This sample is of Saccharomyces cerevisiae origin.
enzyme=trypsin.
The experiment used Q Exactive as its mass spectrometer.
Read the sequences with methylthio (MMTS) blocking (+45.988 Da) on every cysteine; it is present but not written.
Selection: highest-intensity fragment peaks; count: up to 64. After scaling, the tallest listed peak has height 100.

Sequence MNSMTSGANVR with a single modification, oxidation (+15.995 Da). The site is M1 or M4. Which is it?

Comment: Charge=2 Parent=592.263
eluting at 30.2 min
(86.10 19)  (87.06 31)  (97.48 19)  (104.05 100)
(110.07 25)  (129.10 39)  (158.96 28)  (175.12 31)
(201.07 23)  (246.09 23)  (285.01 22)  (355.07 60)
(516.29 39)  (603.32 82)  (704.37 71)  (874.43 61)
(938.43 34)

site: M4 | peptide: MNSM(+15.99)TSGANVR. M4 accounts for b2 at 246.09 and y9 at 938.43, which M1 cannot do.

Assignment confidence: high
Peak labels: 87.06 -> imm. N | 104.05 -> imm. M | 175.12 -> y1 | 246.09 -> b2 | 516.29 -> y5 | 603.32 -> y6 | 704.37 -> y7 | 874.43 -> y9-CH4SO | 938.43 -> y9